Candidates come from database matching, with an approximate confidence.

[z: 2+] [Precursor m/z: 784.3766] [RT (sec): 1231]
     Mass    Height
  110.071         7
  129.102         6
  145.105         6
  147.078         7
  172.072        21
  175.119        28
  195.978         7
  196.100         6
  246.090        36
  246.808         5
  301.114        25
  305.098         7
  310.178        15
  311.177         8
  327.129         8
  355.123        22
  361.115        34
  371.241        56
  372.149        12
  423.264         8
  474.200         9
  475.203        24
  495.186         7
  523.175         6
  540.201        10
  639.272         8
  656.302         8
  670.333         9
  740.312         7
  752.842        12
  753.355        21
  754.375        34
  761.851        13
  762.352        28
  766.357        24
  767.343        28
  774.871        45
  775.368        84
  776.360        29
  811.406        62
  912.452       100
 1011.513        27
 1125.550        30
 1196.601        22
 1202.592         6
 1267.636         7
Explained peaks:
- 172.07: b2
- 175.12: y1
- 301.11: b3
- 355.12: b4-NH3
- 371.24: y3
- 372.15: b4
- 540.20: b6-NH3
- 639.27: b7-NH3
- 656.30: b7
- 740.31: b8-NH3
- 754.38: y7
- 775.37: precursor-H2O++
- 811.41: y8
- 912.45: y9
- 1011.51: y10
- 1125.55: y11
- 1196.60: y12
- 1267.64: y13
Best hit: GNEAANVTGPNGDPVR, 0.99
Molecular formula: C63H102N22O25
Error: +0.0 ppm
Matched intensity: 57%
Backbone bonds with an ion: 10 of 15
Organism: Psylliodes chrysocephalus
Measured neutral mass: 1566.739 Da

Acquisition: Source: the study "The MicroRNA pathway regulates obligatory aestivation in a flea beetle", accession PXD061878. The sample derives from Psylliodes chrysocephalus. Recorded for this sample: material: whole body, adult females (pool of 4). The proteins had been digested by trypsin. Mass spectrometer Q Exactive, fragmentation HCD.